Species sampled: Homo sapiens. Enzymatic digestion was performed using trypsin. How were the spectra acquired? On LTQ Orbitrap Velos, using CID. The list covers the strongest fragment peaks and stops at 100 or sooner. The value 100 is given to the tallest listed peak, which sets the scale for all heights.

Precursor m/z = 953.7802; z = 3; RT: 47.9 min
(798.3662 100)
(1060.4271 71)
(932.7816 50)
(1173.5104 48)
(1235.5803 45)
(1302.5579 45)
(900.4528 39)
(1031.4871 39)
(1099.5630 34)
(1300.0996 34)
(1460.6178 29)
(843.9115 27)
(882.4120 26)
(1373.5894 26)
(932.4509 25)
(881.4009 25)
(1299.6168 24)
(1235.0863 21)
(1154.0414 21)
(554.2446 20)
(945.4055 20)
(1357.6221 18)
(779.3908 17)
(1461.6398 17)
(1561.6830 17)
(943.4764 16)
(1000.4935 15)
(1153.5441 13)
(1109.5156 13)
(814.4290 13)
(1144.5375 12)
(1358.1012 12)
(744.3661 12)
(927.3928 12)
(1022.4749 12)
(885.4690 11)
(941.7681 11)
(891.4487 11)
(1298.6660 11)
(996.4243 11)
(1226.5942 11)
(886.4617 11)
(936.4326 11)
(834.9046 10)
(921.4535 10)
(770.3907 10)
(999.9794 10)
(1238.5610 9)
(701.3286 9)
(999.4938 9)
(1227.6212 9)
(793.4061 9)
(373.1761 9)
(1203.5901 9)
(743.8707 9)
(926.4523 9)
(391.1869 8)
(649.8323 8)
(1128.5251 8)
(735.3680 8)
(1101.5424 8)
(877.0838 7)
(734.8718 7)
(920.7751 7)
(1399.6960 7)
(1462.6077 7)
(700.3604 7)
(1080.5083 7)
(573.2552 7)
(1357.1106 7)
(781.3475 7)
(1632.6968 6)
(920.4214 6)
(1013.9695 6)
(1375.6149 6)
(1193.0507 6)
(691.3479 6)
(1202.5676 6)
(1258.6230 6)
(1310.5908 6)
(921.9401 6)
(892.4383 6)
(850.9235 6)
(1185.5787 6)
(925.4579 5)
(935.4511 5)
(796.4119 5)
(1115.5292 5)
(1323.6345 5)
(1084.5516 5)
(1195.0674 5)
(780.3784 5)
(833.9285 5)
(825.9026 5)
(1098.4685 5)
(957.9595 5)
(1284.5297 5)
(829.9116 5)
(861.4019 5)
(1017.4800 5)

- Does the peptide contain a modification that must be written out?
  Yes. What should be reported: oxidation on M20.

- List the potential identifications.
  - VDDKDKIEGVGAATSAELDM[Oxidation]PFYEDK (99%)

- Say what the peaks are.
  * 373.1761 = y3-H2O+
* 391.1869 = y3+
* 554.2446 = y4+
* 573.2552 = b5+
* 649.8323 = b13++
* 691.3479 = b14-H2O++
* 700.3604 = b14++
* 734.8718 = b15-H2O++
* 735.3680 = b15-NH3++
* 743.8707 = b15++
* 744.3661 = b15++ iso1
* 770.3907 = b16-H2O++
* 779.3908 = b16++
* 781.3475 = y13++
* 796.4119 = b7-H2O+
* 798.3662 = y6+
* 814.4290 = b7+
* 834.9046 = b17-H2O++
* 843.9115 = b17++
* 881.4009 = y7-CH4SO+
* 882.4120 = y24+++
* 891.4487 = b18-H2O++
* 900.4528 = b18++
* 925.4579 = b8-H2O+
* 926.4523 = b8-NH3+
* 927.3928 = y7-H2O+
* 932.4509 = precursor-CH4SO+++
* 932.7816 = precursor-CH4SO+++ iso1
* 943.4764 = b8+
* 945.4055 = y7+
* 957.9595 = b19++
* 996.4243 = y8-CH4SO+
* 1000.4935 = b9+
* 1022.4749 = b20-H2O++
* 1031.4871 = b20++
* 1060.4271 = y8+
* 1099.5630 = b10+
* 1109.5156 = y9-CH4SO+
* 1144.5375 = b22-H2O++
* 1153.5441 = b22++
* 1154.0414 = b22++ iso1
* 1173.5104 = y9+
* 1193.0507 = y22-NH3++
* 1227.6212 = b12+
* 1235.0863 = b23++
* 1235.5803 = b23++ iso1
* 1238.5610 = y10-CH4SO+
* 1284.5297 = y10-H2O+
* 1298.6660 = b13+
* 1302.5579 = y10+
* 1357.1106 = b25++
* 1357.6221 = b25++ iso1
* 1373.5894 = y11+
* 1399.6960 = b14+
* 1460.6178 = y12+
* 1561.6830 = y13+
* 1632.6968 = y14+